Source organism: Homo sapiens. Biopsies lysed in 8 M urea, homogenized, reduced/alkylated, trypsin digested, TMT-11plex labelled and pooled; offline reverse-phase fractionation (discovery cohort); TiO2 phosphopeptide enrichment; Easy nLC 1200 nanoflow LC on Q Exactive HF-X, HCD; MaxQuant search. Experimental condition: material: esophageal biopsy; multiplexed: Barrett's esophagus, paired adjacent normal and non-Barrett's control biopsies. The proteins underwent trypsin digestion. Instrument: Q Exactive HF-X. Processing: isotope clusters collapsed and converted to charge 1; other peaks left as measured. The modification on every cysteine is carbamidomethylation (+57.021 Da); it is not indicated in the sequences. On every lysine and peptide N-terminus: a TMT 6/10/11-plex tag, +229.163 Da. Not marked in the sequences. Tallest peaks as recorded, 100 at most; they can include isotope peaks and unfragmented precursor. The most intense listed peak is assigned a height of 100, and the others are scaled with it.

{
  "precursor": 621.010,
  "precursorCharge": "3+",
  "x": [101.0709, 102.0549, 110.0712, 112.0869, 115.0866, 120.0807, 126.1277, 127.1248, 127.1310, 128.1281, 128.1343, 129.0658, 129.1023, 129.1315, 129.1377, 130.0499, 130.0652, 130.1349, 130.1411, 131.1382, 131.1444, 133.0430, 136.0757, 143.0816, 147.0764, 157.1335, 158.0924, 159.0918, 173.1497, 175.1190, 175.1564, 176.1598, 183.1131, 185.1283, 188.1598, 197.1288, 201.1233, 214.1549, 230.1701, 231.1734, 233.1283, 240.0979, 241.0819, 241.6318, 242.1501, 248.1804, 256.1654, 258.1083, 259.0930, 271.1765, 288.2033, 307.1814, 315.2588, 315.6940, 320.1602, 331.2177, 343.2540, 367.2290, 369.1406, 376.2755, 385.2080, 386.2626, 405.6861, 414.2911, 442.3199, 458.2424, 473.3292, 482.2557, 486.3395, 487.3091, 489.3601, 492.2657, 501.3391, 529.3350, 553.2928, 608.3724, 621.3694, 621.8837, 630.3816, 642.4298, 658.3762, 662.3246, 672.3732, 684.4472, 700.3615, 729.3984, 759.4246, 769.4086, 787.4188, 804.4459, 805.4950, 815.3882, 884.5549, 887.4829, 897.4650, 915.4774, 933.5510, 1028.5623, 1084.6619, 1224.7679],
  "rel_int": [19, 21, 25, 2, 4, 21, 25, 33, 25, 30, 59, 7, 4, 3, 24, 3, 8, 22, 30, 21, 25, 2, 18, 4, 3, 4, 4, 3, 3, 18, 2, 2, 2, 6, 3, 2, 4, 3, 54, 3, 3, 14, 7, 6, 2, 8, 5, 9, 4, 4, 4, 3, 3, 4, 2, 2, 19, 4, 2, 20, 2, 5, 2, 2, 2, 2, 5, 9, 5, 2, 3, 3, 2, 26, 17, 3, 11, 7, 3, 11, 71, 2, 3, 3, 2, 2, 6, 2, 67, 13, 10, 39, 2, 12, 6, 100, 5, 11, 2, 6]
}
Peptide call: HDAFDIQYGVVVIR
Chance of being right: 99%
Formula: C83[13C]4H134N21[15N]O23; Monoisotopic mass: 1860.0097 Da; Source protein: Solute carrier family 12 member 2 (SLC12A2, P55011); Order not shown by the fragments: G9-V10
Peak annotations:
mz,ion
101.0709,Imm-Q
110.0712,Imm-H
112.0869,Imm-R-NH3
120.0807,Imm-F
126.1277,reporter ion
127.1248,reporter ion
127.1310,reporter ion
128.1281,reporter ion
128.1343,reporter ion
129.1315,reporter ion
129.1377,reporter ion
130.1349,reporter ion
130.1411,reporter ion
131.1382,reporter ion
131.1444,reporter ion
136.0757,Imm-Y
158.0924,y1-NH3
175.1190,y1
230.1701,whole tag
231.1734,whole tag 13C
241.6318,b2++
256.1654,int. GVV
271.1765,y2-NH3
288.2033,y2
320.1602,int. YGV
367.2290,b1
482.2557,b2
486.3395,y4
553.2928,b3
642.4298,y6
700.3615,b4
787.4188,b12++
805.4950,y7
815.3882,b5
933.5510,y8